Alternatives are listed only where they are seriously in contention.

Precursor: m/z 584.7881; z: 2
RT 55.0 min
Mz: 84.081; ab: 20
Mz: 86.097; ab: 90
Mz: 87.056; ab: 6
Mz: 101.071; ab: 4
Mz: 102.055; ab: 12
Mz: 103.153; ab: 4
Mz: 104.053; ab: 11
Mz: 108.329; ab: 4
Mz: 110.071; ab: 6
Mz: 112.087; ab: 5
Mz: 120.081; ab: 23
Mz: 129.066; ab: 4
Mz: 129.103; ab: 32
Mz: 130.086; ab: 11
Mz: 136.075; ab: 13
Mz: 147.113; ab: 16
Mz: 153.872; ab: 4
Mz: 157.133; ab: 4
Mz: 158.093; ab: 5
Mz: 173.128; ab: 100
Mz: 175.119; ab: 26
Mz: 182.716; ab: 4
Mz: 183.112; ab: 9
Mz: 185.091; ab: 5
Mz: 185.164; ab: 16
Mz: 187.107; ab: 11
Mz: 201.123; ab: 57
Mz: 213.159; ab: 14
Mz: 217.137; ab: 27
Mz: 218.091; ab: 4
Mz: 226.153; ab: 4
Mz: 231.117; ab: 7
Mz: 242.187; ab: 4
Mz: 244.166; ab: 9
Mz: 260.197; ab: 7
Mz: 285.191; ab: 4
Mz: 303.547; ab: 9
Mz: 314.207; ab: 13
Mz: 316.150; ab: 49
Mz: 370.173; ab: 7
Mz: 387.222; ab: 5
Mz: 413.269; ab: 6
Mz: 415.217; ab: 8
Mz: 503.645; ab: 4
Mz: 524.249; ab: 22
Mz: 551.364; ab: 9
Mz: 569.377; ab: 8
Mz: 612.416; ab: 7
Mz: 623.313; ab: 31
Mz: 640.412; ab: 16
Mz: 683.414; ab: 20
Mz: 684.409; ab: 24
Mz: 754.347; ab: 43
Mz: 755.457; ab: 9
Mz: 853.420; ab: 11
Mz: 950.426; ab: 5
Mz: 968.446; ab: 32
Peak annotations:
175.12,y1 +R
524.25,y4 +YAD
623.31,y5 +V
754.35,y6 +M
853.42,y7 +V
968.45,y8 +D
201.12,b2 +SL
316.15,b3 +D
415.22,b4 +V
158.09,y1-NH3
950.43,y8-H2O
183.11,b2-H2O
173.13,a2
387.22,a4
231.12,int(VM)
86.10,Imm-L/I
104.05,Imm-M
112.09,Imm-R-NH3
136.08,Imm-Y
Potential peptides: {"SLDVMVYADR": "99%"}
Chemical formula: C50H81N13O17S | Monoisotopic mass: 1167.5594 Da | Error: +1.9 ppm | Bond coverage: 6 of 9 | Protein match: D-amino acid oxidase (DAO, A0AAA9TVT1) | Position in protein: 29-38 | Measured neutral mass: 1167.562 Da | Order taken from the database: S1-L2, Y7-D9

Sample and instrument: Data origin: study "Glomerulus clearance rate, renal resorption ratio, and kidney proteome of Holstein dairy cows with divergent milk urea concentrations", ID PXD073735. Sampled organism(s): Bos taurus. Recorded for this sample: strain: German Holstein; material: kidney cortex and medulla; medium: total mixed ration, 15% crude protein. The proteins had been digested by trypsin. Data were collected on Q Exactive HF.